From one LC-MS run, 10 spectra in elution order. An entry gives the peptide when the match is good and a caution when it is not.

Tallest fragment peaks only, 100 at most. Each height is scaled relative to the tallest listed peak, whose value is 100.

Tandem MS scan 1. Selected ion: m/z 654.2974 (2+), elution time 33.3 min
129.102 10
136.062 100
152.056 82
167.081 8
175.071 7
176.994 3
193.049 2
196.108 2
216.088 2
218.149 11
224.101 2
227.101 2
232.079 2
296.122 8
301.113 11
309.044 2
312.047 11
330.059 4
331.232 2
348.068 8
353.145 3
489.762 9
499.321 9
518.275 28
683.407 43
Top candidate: SSGS(+79.97)PEPSPAIAK (99%)
Error: -0.3 ppm; Backbone bonds with an ion: 5 of 12
Ion assignments: 683.407 y7; 518.275 y11-H3PO4^2+; 218.149 y2; 301.113 b4-H3PO4; 129.102 y1-H2O; 489.762 y10-H3PO4^2+; 499.321 y5; 175.071 b2; 331.232 y3

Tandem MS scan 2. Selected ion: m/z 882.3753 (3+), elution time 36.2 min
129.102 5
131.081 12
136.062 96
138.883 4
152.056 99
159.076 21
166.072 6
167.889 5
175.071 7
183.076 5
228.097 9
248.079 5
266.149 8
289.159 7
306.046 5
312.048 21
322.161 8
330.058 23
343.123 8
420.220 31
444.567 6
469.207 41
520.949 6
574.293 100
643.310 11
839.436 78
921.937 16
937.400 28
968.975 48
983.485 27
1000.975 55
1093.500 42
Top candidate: ASSDGEGTM(+15.99)SRPASVDGSPVS(+79.97)PSTNR (90%)
Error: -1.2 ppm; Backbone bonds with an ion: 4 of 25
Ion assignments: 574.293 y5; 839.436 y8-H3PO4; 1000.975 y20-H3PO4^2+; 469.207 y8^2+; 420.220 y8-H3PO4^2+; 937.400 y8; 983.485 y10-H3PO4; 159.076 b2; 921.937 y18-H3PO4^2+; 131.081 a2; 643.310 y6-H3PO4; 228.097 b3-H2O; 322.161 y6-H3PO4^2+; 343.123 b4-H2O; 289.159 y2; 175.071 int(SS)

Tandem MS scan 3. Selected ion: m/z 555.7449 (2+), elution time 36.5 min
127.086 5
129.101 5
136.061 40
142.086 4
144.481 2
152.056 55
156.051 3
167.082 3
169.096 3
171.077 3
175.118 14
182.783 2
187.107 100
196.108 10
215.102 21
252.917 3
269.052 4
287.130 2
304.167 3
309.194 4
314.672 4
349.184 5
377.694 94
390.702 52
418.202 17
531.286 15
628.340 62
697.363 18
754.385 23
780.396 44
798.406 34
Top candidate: DVTS(+79.97)PINER (99%)
Error: -0.2 ppm; Backbone bonds with an ion: 5 of 8
Ion assignments: 187.107 a2; 628.340 y5; 798.406 y7-H3PO4; 215.102 b2; 697.363 y6-H3PO4; 418.202 y3; 531.286 y4; 175.118 y1; 349.184 y6-H3PO4^2+; 314.672 y5^2+; 269.052 int(TS(+79.97)); 287.130 y2-NH3

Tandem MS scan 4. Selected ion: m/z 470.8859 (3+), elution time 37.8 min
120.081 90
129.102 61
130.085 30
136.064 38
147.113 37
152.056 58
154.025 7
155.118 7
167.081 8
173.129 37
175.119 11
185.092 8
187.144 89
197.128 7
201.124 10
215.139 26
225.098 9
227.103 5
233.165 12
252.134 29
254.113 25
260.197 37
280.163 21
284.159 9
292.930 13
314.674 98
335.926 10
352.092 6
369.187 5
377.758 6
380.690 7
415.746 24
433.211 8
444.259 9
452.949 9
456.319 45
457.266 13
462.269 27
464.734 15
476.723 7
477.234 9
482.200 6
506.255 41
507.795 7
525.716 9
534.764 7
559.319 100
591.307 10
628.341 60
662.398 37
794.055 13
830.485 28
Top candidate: LSTT(+79.97)PAHS(+79.97)PVLK (90%)
Error: +0.1 ppm; Backbone bonds with an ion: 6 of 11
Ion assignments: 129.102 y1-H2O; 456.319 y4; 506.255 y9-H3PO4^2+; 147.113 y1; 662.398 y6-H3PO4; 260.197 y2; 173.129 a2; 130.085 y1-NH3; 830.485 y8-H3PO4; 415.746 y8-H3PO4^2+; 464.734 y8^2+; 201.124 b2; 284.159 b3-H2O; 380.690 y6^2+

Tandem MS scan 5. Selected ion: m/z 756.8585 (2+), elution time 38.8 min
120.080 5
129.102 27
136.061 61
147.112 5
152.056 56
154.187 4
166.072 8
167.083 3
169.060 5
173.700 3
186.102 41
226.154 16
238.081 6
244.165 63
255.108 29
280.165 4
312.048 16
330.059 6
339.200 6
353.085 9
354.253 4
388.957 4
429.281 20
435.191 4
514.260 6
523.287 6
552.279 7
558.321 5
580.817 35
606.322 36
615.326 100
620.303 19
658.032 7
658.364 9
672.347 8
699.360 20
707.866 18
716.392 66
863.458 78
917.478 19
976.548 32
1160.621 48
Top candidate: ANS(+79.97)PSLFGTEGKPK (99%)
Error: +0.2 ppm; Backbone bonds with an ion: 8 of 13
Ion assignments: 615.326 y12-H3PO4^2+; 863.458 y8; 716.392 y7; 244.165 y2; 1160.621 y11; 580.817 y11^2+; 976.548 y9; 255.108 b3-H3PO4; 129.102 y1-H2O; 429.281 y4; 707.866 precursor-H3PO4^2+; 226.154 y2-H2O; 353.085 b3; 672.347 y13-H3PO4^2+; 552.279 b6-H3PO4; 523.287 y10-H2O^2+; 558.321 y5; 120.080 Imm-F; 147.112 y1; 169.060 b2-NH3

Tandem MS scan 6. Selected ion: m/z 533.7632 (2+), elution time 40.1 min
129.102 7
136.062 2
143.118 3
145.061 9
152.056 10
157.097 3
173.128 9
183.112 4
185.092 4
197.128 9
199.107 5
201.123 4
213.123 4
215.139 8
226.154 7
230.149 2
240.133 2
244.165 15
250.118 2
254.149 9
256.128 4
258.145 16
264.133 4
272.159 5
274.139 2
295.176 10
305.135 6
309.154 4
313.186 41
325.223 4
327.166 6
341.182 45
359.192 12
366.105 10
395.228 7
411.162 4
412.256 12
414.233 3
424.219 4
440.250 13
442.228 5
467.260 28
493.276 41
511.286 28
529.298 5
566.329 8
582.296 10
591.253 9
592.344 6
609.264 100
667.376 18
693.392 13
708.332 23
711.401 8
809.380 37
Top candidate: SGLTVPTS(+79.97)PK (99%)
Error: +1.0 ppm; Backbone bonds with an ion: 6 of 9
Ion assignments: 609.264 y5; 341.182 b4-H2O; 313.186 y3-H3PO4; 809.380 y7; 511.286 y5-H3PO4; 708.332 y6; 258.145 b3; 244.165 y2; 440.250 b5-H2O; 359.192 b4; 366.105 int(PTS(+79.97)); 145.061 b2; 197.128 int(VP); 591.253 y5-H2O; 254.149 int(GLT-H2O); 173.128 int(TV-CO); 711.401 y7-H3PO4; 215.139 int(LT); 129.102 y1-H2O; 226.154 y2-H2O; 305.135 y5^2+; 272.159 int(GLT); 199.107 int(PT); 201.123 int(TV); 411.162 y3; 183.112 int(TV-H2O); 414.233 y4-H3PO4; 230.149 a3; 240.133 b3-H2O

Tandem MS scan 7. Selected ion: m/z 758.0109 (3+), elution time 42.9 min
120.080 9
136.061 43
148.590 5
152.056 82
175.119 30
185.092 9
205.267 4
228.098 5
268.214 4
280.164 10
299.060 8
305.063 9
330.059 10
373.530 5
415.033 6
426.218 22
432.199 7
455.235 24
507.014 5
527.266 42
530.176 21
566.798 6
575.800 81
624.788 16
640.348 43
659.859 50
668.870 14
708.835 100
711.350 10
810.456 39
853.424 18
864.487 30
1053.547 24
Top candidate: HS(+79.97)PQPSPSSSFNEGLLTGGHR (90%)
Error: +1.7 ppm; Backbone bonds with an ion: 8 of 20
Ion assignments: 640.348 y6; 527.266 y5; 810.456 y8; 175.119 y1; 1053.547 y10; 426.218 y4; 530.176 b4; 305.063 b2; 120.080 Imm-F; 432.199 b4-H3PO4

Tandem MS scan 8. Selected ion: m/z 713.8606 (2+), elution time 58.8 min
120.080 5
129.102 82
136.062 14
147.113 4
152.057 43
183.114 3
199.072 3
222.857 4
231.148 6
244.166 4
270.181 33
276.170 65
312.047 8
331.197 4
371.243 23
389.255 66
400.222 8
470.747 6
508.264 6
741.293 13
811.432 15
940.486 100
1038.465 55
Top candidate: FKIPSLGWS(+79.97)PSK (90%)
Error: +0.6 ppm; Backbone bonds with an ion: 5 of 11
Ion assignments: 940.486 y9-H3PO4; 129.102 y1-H2O; 389.255 b3; 276.170 b2; 1038.465 y9; 371.243 b3-H2O; 741.293 y6; 400.222 y4-H3PO4; 470.747 y9-H3PO4^2+; 120.080 Imm-F; 331.197 y3; 147.113 y1

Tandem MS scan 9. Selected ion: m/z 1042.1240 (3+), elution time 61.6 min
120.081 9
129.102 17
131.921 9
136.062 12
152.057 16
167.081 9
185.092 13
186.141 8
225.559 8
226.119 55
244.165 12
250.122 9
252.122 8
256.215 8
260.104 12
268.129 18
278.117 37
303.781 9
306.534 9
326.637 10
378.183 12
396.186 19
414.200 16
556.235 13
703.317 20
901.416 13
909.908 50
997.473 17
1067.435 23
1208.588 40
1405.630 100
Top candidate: SLSPS(+79.97)PESSASPVPSTQPQLTEGSHFMC(+57.02)V (15%); else SLSPSPESSAS(+79.97)PVPSTQPQLTEGSHFMC(+57.02)V (15%); else SLS(+79.97)PSPESSASPVPSTQPQLTEGSHFMC(+57.02)V (15%); else S(+79.97)LSPSPESSASPVPSTQPQLTEGSHFMC(+57.02)V (5%)
Localization is not certain.
Ion assignments under the best match: 1405.630 y12; 226.119 int(QP); 909.908 y16^2+; 1208.588 b13-H3PO4; 278.117 y2; 1067.435 y9; 703.317 y12^2+; 414.200 int(PSTQ); 901.416 y16-NH3^2+; 185.092 int(SP); 556.235 y4; 120.081 Imm-F; 167.081 int(SP-H2O)

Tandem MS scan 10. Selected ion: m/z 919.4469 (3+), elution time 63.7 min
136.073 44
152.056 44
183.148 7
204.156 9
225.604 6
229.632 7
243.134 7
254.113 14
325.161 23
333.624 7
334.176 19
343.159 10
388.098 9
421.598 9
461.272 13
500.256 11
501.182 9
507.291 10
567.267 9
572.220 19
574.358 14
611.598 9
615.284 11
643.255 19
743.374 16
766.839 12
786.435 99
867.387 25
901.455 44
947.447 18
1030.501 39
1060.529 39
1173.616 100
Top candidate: KYDLES(+79.97)ASAILPSSAIEDPDLGSLGK (50%); else KYDLESAS(+79.97)AILPSSAIEDPDLGSLGK (40%)
Localization is not certain.
Ion assignments under the best match: 1173.616 b11-H3PO4; 786.435 y8; 136.073 Imm-Y; 901.455 y9; 1060.529 b10-H3PO4; 1030.501 y10; 325.161 b5^2+; 947.447 b9-H3PO4; 743.374 y15^2+; 574.358 y6; 461.272 y5; 343.159 int(PSSA); 243.134 int(LE)

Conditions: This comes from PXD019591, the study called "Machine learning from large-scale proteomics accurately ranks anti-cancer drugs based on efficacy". Sample: Homo sapiens. Experimental condition: material: cancer cell line. Digestion protease: trypsin. Spectra from Q Exactive Plus.